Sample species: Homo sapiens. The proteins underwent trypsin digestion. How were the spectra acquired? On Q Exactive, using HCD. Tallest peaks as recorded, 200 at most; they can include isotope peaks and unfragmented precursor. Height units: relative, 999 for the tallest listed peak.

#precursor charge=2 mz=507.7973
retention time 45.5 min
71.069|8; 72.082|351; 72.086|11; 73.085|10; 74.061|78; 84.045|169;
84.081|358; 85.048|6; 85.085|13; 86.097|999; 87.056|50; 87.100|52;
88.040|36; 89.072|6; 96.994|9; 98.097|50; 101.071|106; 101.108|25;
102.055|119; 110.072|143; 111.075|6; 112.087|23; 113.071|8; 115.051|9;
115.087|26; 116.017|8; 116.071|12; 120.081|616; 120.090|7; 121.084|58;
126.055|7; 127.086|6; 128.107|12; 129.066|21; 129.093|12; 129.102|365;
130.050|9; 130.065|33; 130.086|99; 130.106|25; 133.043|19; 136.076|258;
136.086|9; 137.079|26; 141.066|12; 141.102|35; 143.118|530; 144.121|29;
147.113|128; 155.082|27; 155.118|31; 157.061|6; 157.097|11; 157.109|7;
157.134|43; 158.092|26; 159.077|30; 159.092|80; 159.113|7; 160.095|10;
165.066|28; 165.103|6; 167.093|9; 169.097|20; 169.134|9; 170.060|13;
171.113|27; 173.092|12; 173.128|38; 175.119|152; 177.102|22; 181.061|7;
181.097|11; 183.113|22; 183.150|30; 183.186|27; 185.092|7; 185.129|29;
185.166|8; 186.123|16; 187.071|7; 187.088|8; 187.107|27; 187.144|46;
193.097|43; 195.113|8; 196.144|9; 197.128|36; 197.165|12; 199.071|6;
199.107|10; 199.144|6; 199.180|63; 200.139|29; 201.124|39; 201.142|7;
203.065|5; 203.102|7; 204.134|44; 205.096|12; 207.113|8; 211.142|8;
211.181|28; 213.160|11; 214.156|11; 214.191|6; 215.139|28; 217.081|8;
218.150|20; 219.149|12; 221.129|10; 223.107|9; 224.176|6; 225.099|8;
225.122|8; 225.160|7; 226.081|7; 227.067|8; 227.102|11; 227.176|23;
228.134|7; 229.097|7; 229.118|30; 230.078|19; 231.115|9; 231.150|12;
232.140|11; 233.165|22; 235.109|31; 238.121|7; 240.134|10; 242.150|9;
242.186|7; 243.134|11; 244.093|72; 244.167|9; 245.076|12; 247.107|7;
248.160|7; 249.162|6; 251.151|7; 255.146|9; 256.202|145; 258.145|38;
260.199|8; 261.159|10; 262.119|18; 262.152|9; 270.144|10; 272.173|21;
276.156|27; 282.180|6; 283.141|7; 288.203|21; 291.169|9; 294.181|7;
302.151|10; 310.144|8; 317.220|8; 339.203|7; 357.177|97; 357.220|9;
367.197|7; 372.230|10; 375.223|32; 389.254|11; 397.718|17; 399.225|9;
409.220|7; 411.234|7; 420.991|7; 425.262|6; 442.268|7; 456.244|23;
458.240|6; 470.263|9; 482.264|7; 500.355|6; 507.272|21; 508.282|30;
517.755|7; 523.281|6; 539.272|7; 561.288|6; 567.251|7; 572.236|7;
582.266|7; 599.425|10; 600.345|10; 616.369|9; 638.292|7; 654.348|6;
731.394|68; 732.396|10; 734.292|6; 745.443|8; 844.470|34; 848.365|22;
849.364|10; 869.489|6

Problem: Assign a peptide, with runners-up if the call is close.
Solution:
1) GLLDGIELGK [0.95]

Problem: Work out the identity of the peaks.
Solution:
Imm-E-H2O: 84.045
Imm-K-NH3: 84.081
Imm-E-H2O 13C: 85.048
Imm-K-NH3 13C: 85.085
Imm-L/I: 86.097
Imm-L/I 13C: 87.100
Imm-D: 88.040
Imm-K: 101.108
Imm-E: 102.055
y1-H2O: 129.102
y1-NH3: 130.086
a2: 143.118
a2 13C: 144.121
y1: 147.113
b2: 171.113
y2-H2O: 186.123
y2-NH3: 187.107
y2: 204.134
a3: 256.202
y3: 317.220
b4: 399.225
b5: 456.244
y6: 616.369
y7: 731.394
y7 13C: 732.396
y8: 844.470

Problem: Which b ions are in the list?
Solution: b2, b4 and b5.

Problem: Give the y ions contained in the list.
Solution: y1, y2, y3, y6, y7 and y8.